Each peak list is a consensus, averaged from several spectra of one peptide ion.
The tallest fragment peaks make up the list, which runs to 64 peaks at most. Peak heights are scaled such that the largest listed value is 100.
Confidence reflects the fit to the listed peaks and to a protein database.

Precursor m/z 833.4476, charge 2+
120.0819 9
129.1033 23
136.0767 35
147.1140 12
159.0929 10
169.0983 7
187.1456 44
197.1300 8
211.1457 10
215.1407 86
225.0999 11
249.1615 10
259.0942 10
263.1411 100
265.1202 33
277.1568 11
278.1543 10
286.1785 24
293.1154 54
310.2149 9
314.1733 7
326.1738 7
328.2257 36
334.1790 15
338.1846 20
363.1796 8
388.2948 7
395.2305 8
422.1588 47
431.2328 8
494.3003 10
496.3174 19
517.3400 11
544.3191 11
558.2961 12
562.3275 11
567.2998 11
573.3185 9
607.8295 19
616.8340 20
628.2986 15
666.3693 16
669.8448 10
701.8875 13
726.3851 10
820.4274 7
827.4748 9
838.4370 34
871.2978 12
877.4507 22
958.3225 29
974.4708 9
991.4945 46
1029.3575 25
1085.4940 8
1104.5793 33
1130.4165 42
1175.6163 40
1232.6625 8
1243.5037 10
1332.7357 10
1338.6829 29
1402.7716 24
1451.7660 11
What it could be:
1. TLLYAINGGMDEKLK (very high, 99%)
Modified residues: none
Elemental formula: C74H124N18O23S
Monoisotopic mass: 1664.8807 Da
Share of listed intensity explained: 40%
Order not shown by the fragments: T1-L2, G9-D11, K13-L14
Assigned peaks: y1 (147.1140), y3 (388.2948), y4 (517.3400), y7 (820.4274), y8 (877.4507), y9 (991.4945), y10 (1104.5793), y11 (1175.6163), y12 (1338.6829), y12^2+ (669.8448), y13 (1451.7660), y13^2+ (726.3851), b2 (215.1407), b3 (328.2257), b5 (562.3275), y1-H2O (129.1033), y9-NH3 (974.4708), b2-H2O (197.1300), b3-H2O (310.2149), b5-H2O (544.3191), a2 (187.1456), imm(Y) (136.0767)

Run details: The sample analysed here came from Escherichia coli. Fragmented by HCD.